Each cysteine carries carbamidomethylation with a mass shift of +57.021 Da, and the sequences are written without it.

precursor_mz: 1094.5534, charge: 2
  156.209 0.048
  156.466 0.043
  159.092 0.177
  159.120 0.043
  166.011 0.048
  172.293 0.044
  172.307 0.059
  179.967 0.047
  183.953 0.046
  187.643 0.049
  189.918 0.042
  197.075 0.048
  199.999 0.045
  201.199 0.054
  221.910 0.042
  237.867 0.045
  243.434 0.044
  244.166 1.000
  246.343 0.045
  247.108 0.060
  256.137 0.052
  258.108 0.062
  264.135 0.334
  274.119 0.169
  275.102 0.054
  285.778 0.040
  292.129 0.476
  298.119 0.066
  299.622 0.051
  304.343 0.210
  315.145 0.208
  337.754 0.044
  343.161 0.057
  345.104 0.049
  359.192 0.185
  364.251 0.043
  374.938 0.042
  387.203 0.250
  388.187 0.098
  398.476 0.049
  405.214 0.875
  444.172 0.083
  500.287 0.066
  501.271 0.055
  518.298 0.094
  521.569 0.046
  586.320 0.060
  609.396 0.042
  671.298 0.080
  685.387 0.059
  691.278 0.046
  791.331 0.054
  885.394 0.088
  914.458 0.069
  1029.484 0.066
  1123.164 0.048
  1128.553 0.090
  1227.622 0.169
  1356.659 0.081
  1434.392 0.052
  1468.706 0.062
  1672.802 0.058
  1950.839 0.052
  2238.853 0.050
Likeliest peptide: QYIIWQEVVDNDVQVDPK
Confidence: 99%
Modified residues: none; Mass error: +3.4 ppm; Cleavages seen: 12 of 17; Precursor neutral mass: 2187.092 Da
Peak labels: 244.17 (y2); 359.19 (y3); 586.32 (y5); 685.39 (y6); 914.46 (y8); 1029.48 (y9); 1128.55 (y10); 1227.62 (y11); 1356.66 (y12); 292.13 (b2); 405.21 (b3); 518.30 (b4); 274.12 (b2-18); 275.10 (b2-17); 387.20 (b3-18); 388.19 (b3-17); 500.29 (b4-18); 501.27 (b4-17); 264.14 (a2); 258.11 (int(QE)); 315.15 (int(WQ)); 343.16 (int(DVQ)); 345.10 (int(DND)); 444.17 (int(VDND)); 159.09 (imm(W))

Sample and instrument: The proteins underwent trypsin digestion. Tandem mass spectra were obtained on Q Exactive.